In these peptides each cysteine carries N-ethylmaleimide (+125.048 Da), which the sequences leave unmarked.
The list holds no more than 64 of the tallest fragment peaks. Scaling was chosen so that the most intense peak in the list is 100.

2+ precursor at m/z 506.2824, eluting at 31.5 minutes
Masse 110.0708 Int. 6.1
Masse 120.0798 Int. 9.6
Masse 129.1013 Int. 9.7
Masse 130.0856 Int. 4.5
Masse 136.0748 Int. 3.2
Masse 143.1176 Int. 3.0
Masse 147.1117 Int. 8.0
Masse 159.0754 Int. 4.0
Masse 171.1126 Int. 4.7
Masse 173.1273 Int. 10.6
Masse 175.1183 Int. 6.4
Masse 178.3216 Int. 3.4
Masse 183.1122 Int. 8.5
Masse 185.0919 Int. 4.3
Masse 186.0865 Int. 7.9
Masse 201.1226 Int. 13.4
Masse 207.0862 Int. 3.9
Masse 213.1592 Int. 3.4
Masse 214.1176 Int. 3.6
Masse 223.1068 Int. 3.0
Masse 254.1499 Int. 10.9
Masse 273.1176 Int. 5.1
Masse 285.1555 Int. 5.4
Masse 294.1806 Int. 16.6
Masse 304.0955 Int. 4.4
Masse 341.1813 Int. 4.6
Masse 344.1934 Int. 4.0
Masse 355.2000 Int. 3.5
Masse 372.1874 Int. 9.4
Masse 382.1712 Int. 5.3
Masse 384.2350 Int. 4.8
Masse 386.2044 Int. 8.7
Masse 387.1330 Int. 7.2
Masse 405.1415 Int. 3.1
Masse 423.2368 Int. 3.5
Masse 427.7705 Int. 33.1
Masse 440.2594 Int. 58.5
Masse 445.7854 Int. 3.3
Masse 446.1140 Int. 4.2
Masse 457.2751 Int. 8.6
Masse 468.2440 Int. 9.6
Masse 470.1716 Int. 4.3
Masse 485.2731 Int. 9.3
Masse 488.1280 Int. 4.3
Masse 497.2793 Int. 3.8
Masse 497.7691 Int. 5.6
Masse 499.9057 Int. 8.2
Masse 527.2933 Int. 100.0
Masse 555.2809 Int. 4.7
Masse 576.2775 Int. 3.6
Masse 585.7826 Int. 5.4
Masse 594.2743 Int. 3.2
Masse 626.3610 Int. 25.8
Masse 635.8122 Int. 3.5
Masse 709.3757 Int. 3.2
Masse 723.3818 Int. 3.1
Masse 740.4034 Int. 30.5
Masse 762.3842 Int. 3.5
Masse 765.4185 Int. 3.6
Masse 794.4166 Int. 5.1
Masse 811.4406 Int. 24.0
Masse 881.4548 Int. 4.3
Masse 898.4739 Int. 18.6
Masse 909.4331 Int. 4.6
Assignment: LSANVSPPAR
Estimated probability: 99%
Monoisotopic mass: 1010.5509 Da | Precursor error: -0.6 ppm | Cleavages seen: 7 of 9 | Protein's organism: Rhodotorula toruloides | Neutral mass: 1010.550 Da
Assignments: {"internal-SA": 159.08, "a2": 173.13, "y1": 175.12, "b2-H2O": 183.11, "internal-SP": 185.09, "internal-AN": 186.09, "b2": 201.12, "internal-NV": 214.12, "b3-H2O": 254.15, "internal-SAN": 273.12, "internal-ANV": 285.16, "internal-SANV": 372.19, "b4": 386.20, "y4-NH3": 423.24, "y4": 440.26, "a5": 457.28, "b5-NH3": 468.24, "b5": 485.27, "precursor-H2O^2": 497.28, "precursor-NH3^2": 497.77, "y5": 527.29, "b6-NH3": 555.28, "y6": 626.36, "y7-NH3": 723.38, "y7": 740.40, "y8-NH3": 794.42, "y8": 811.44, "y9-NH3": 881.45, "y9": 898.47}

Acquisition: The study covers Yarrowia lipolytica and Rhodotorula toruloides. Conditions of this sample: strain: IFO0880; material: cells; method: label-free data-dependent acquisition, Orbitrap Fusion Lumos. Protease used: trypsin. The data were collected using HCD fragmentation.